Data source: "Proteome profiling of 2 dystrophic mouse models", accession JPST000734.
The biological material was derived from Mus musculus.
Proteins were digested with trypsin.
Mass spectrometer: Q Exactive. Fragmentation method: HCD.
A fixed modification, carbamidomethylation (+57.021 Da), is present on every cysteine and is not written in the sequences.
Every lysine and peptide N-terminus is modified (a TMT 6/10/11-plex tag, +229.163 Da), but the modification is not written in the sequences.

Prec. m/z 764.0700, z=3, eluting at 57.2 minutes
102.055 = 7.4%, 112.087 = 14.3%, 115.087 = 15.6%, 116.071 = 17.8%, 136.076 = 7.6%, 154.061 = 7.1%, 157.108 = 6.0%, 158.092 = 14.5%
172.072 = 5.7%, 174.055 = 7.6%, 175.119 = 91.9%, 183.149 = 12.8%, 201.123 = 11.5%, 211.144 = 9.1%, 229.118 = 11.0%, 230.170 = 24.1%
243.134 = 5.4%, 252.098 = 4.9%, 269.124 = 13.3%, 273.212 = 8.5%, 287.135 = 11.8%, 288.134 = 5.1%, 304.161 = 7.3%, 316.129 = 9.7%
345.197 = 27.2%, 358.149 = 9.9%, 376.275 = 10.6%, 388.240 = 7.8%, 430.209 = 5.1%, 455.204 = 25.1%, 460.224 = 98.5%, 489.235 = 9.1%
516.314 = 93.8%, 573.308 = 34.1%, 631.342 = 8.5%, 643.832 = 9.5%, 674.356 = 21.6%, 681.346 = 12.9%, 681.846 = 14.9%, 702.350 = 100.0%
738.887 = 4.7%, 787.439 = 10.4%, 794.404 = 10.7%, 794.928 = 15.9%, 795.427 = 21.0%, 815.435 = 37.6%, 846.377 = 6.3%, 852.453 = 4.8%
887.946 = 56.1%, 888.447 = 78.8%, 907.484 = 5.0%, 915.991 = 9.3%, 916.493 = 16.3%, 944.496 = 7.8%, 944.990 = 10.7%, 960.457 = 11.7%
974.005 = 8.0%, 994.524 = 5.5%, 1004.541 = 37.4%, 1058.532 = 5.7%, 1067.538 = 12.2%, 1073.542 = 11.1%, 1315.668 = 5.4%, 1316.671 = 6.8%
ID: DDLELPW(diox)RPLYDLVER [strong]
Chemical formula: C101[13C]4H161N24[15N]O32 | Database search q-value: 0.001 | Taxon: Mus musculus
Ion assignments: y1 at 175.119; y2 at 304.161; y4 at 516.314; y5 at 631.342; y6 at 794.404; y7 at 907.484; y8 at 1004.541; y12^2+ at 794.928; y14^2+ at 915.991; b1 at 345.197; b2 at 460.224; b3 at 573.308; b4 at 702.350; b5 at 815.435; b8^2+ at 643.832; b12^2+ at 887.946; b13^2+ at 944.496; y1-H2O at 157.108; y1-NH3 at 158.092; y2-NH3 at 287.135; y10-NH3^2+ at 681.346; a4 at 674.356; a5 at 787.439; int(LP-CO) at 183.149; int(DL-CO) at 201.123; int(LP) at 211.144; int(DL) at 229.118; int(LE) at 243.134; int(PW(diox)-CO) at 288.134; int(PW(diox)) at 316.129; int(PLYD) at 489.235; E immonium at 102.055; R-NH3 immonium at 112.087; Y immonium at 136.076; cleaved tag at 230.170; y10-NH3^2+ iso1 at 681.846; y12^2+ iso1 at 795.427; b12^2+ iso1 at 888.447; y14^2+ iso1 at 916.493; b13^2+ iso1 at 944.990